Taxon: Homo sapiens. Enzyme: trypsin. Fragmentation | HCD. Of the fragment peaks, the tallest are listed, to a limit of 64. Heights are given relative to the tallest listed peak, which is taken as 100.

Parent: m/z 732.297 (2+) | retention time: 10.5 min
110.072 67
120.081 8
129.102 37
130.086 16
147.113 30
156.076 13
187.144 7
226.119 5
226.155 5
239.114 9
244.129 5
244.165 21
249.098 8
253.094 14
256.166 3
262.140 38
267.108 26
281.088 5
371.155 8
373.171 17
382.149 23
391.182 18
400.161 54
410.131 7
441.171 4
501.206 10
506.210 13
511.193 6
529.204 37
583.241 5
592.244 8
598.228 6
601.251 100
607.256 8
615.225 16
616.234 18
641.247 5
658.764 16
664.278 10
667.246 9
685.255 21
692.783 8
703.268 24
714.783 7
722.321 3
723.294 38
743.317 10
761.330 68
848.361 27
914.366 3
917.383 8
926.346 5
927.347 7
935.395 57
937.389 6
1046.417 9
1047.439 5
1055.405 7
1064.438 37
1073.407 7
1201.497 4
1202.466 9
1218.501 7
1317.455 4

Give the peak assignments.
147.113 y1 | 262.140 y2 | 391.182 y3 | 506.210 y4 | 607.256 y5 | 664.278 y6 | 761.330 y7 | 848.361 y8 | 935.395 y9 | 1064.438 y10 | 1201.497 y11 | 601.251 y11 2+ | 658.764 y12 2+ | 400.161 b3 | 529.204 b4 | 616.234 b5 | 703.268 b6 | 1073.407 b10 | 1202.466 b11 | 129.102 y1-H2O | 130.086 y1-NH3 | 244.129 y2-H2O | 373.171 y3-H2O | 743.317 y7-H2O | 917.383 y9-H2O | 592.244 y11-H2O 2+ | 382.149 b3-H2O | 511.193 b4-H2O | 598.228 b5-H2O | 685.255 b6-H2O | 1055.405 b10-H2O | 501.206 a4 | 723.294 p-H2O 2+ | 239.114 internal HE-CO | 249.098 internal HE-H2O | 253.094 internal DH | 267.108 internal HE | 371.155 internal PGTD | 441.171 internal HESS | 615.225 internal PGTDED | 110.072 imm(H) | 120.081 imm(F)

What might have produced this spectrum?
FDHESSPGTDEDK
Conf.: probable
Alternative assignments: none

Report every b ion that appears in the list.
b3, b4, b5, b6, b10 and b11.

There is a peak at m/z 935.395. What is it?
The peak at m/z 935.395 belongs to y9, i.e. the last 9 residues (SSPGTDEDK), charge 1+.

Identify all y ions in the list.
y1, y2, y3, y4, y5, y6, y7, y8, y9, y10, y11 and y12.

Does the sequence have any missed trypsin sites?
Zero missed sites.